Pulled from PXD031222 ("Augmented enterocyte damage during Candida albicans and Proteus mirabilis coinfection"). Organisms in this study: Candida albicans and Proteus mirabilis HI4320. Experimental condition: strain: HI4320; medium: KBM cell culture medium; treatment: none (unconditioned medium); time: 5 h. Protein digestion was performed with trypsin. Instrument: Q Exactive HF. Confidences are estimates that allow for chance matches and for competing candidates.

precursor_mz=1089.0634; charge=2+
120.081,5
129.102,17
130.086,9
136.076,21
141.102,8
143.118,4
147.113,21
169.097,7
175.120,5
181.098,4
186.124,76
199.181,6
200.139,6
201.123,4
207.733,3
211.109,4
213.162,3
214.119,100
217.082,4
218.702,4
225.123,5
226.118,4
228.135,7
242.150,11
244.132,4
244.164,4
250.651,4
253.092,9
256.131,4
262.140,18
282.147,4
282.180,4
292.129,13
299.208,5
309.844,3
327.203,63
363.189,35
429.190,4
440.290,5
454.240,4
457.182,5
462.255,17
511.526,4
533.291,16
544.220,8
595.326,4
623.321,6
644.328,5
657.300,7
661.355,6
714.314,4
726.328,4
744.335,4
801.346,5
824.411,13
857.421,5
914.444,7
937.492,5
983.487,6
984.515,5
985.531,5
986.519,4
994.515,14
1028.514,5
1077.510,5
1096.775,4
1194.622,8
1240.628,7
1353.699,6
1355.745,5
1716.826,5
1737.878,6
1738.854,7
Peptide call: NVIISGFHDSIGIYQAVTDK
Chance of being right: 99%
Could also be: none in contention
Mods: none; Elemental formula: C98H153N25O31; Matched intensity: 71%; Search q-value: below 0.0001; Observed mass: 2176.112 Da
Assigned peaks:
m/z 147.113: y1
m/z 262.140: y2
m/z 363.189: y3
m/z 462.255: y4
m/z 533.291: y5
m/z 661.355: y6
m/z 824.411: y7
m/z 937.492: y8
m/z 994.515: y9
m/z 1194.622: y11
m/z 214.119: b2
m/z 327.203: b3
m/z 440.290: b4
m/z 983.487: b9
m/z 1240.628: b12
m/z 1353.699: b13
m/z 129.102: y1-H2O
m/z 130.086: y1-NH3
m/z 244.132: y2-H2O
m/z 644.328: y6-NH3
m/z 186.124: a2
m/z 299.208: a3
m/z 201.123: int(IS)
m/z 217.082: int(TD)
m/z 253.092: int(HD)
m/z 292.129: int(YQ)
m/z 429.190: int(SGFH)
m/z 457.182: int(GFHD)
m/z 120.081: imm(F)
m/z 136.076: imm(Y)